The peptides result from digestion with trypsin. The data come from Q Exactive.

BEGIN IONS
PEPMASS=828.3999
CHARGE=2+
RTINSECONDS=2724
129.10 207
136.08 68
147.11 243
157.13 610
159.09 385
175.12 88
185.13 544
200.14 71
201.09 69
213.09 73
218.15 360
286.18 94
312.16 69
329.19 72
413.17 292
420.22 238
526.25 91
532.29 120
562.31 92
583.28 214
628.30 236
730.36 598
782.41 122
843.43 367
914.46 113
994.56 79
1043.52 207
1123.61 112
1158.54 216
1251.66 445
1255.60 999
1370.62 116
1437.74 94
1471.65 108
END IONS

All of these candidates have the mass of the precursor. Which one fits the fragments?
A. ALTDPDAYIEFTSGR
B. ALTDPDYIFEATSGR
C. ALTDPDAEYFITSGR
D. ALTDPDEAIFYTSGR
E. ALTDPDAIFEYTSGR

D, namely ALTDPDEAIFYTSGR. Totals of matched b and y ions: 10 for A, 10 for B, 11 for C, 14 for D and 11 for E.

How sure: very high
Annotation: y11 (1255.60) | a2 (157.13) | y6 (730.36) | b2 (185.13) | y7 (843.43) | int. PDEA (413.17) | y4 (420.22) | y11^2 (628.30) | y10 (1158.54) | y5 (583.28) | y9 (1043.52) | y12 (1370.62) | y8 (914.46) | y13 (1471.65) | b3 (286.18) | int. PDEAI (526.25) | y1 (175.12) | int. DP (213.09) | int. EA (201.09) | immonium Y (136.08)